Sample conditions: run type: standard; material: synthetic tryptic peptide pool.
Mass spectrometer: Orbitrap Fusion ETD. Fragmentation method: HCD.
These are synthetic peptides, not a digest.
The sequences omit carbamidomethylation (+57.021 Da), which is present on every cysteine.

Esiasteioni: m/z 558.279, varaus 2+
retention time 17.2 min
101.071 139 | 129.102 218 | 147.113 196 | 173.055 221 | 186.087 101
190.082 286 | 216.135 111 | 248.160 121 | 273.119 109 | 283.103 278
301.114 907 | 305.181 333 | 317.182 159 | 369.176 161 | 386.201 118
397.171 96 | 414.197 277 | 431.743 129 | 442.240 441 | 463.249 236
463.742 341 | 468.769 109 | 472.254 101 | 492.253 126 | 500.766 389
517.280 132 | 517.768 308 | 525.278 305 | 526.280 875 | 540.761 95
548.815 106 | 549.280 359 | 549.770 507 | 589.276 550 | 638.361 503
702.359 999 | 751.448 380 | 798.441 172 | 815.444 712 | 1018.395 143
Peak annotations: [(147.113, "y1"), (248.160, "y2"), (305.181, "y3"), (442.240, "y4"), (589.276, "y5"), (702.359, "y6"), (815.444, "y7"), (472.254, "y8^2+"), (500.766, "y9^2+"), (173.055, "b2"), (301.114, "b3"), (414.197, "b4"), (129.102, "y1-H2O"), (525.278, "y5-CH4SO"), (638.361, "y6-CH4SO"), (751.448, "y7-CH4SO"), (463.249, "y8-H2O^2+"), (463.742, "y8-NH3^2+"), (468.769, "y9-CH4SO^2+"), (492.253, "y9-NH3^2+"), (283.103, "b3-H2O"), (397.171, "b4-NH3"), (273.119, "a3"), (386.201, "a4"), (526.280, "parent-CH4SO^2+"), (549.770, "parent-NH3^2+"), (186.087, "int GQ"), (101.071, "immonium Q")]
Candidates:
#1 DGQLLM(ox)HGTK, 99%
PTMs: oxidation on M6 | Theoretical neutral mass: 1114.5441 Da | Share of listed intensity explained: 82% | Bonds covered: 9 of 9 | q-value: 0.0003 | Observed mass: 1114.543 Da | Order not shown by the fragments: none